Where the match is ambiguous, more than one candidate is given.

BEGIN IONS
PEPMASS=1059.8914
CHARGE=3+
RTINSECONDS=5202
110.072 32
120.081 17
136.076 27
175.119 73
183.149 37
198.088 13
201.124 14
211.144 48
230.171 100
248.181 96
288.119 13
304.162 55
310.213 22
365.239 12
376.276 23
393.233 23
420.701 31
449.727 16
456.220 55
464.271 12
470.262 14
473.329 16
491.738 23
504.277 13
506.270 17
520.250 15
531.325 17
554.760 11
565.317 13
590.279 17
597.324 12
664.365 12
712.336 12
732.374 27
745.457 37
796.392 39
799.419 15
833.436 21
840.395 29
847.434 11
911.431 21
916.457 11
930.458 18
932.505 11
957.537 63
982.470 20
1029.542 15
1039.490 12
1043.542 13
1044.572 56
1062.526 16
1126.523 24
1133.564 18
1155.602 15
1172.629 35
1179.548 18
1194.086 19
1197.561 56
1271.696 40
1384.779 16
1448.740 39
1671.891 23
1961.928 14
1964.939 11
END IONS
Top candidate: (tmt)-MM(ox)GFQAAGSAPLVTGEIVQSPDTIATAIR
Confidence in the match: favoured
Lower-ranked matches: (tmt)-M(ox)MGFQAAGSAPLVTGEIVQSPDTIATAIR - outside chance
Source protein: Threonine synthase (Synpcc7942_2612, Q31JX7); Organism: Synechococcus elongatus; Observed mass: 3176.652 Da
Peak annotations under the best match: 230.171: whole tag | 175.119: y1 | 957.537: y9 | 1044.572: y10 | 1197.561: b10 | 1271.696: y12 | 745.457: y7 | 1172.629: y11 | 840.395: b5 | 1126.523: b9 | 1671.891: y16 | 310.213: int. PLV | 911.431: b6 | 982.470: b7 | 1133.564: b10-CH4SO | 1179.548: b10-H2O | 531.325: y5 | 120.081: Imm-F | 1062.526: b9-CH4SO | 1384.779: y13 | 1155.602: y11-NH3 | 470.262: int. EIVQ | 288.119: int. TGE | 1039.490: b8 | 597.324: int. PLVTGE | 712.336: b4 | 847.434: b6-CH4SO

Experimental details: The sample analysed here came from Synechococcus elongatus PCC 7942 = FACHB-805. The study installs and optimizes an orthogonal degron system for inducible, controlled protein degradation in the cyanobacterium Synechococcus elongatus PCC 7942. Proteome-wide effects were assessed by TMT-labelled quantitative proteomics comparing uninduced cultures with cultures induced for 2 h and 4 h, three replicates each, all multiplexed in one run. Enzymatic digestion was performed using trypsin.